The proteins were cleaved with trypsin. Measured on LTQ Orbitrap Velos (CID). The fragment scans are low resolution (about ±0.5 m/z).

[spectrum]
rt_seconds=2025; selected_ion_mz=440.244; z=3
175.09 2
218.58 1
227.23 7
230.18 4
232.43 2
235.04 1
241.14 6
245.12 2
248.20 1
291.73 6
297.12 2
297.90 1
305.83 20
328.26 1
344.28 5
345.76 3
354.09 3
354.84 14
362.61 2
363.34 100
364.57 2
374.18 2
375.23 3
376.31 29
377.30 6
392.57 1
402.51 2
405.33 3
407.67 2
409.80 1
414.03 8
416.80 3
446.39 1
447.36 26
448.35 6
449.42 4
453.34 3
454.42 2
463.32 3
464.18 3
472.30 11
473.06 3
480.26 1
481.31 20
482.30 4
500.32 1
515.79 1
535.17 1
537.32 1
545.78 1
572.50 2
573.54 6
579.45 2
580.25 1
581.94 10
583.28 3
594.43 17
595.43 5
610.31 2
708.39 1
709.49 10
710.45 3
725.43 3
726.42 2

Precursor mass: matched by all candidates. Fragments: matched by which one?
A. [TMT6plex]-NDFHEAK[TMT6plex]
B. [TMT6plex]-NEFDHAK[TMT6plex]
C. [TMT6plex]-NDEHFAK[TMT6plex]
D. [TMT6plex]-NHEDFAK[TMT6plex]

D, which is [TMT6plex]-NHEDFAK[TMT6plex].

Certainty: 99%
Peak assignments: 241.14 b2^2; 305.83 b3^2; 344.28 b1; 363.34 b4^2; 376.31 y1; 377.30 y1 13C; 447.36 y2; 448.35 y2 13C; 453.34 a2; 472.30 b6^2; 481.31 b2; 482.30 b2 13C; 594.43 y3; 595.43 y3 13C; 709.49 y4; 710.45 y4 13C; 725.43 b4; 726.42 b4 13C